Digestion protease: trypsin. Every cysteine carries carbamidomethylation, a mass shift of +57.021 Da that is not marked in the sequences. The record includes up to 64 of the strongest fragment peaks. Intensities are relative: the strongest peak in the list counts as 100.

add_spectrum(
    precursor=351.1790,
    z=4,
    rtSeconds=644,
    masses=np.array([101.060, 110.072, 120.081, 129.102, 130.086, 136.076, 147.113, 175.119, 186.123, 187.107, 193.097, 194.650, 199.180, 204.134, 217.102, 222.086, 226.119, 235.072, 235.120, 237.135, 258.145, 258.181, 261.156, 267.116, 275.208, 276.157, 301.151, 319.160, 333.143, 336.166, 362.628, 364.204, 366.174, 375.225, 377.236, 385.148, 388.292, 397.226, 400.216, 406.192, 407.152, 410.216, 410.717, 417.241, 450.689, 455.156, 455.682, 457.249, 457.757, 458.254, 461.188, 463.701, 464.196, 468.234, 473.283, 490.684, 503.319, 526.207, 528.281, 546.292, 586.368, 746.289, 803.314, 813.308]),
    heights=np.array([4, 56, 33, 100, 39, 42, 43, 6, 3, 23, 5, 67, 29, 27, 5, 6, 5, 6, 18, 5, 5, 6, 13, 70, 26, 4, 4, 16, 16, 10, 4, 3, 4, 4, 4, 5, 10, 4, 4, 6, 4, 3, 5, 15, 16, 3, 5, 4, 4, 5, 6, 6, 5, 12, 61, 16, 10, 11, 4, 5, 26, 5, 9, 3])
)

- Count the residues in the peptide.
  Length: 12 residues.

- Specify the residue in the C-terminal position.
  Lysine, written K.

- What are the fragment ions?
  110.072 (H immonium), 129.102 (y1-H2O), 130.086 (y1-NH3), 136.076 (Y immonium), 147.113 (y1), 194.650 (y3++), 258.181 (y2-NH3), 275.208 (y2), 366.174 (int HID), 377.236 (y6++), 388.292 (y3), 457.249 (y7++), 503.319 (y4), 526.207 (int CHID)

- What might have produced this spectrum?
  1) NPGGYCHIDLKK (prob. 99%)

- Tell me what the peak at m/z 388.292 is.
  That's y3 at m/z 388.292, in other words the last 3 residues (LKK), charge 1+.

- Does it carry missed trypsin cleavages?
  The enzyme failed to cut after K11, giving a count of 1.

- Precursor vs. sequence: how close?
  Calculation gives m/z 351.1790, hence an error of -0.1 ppm.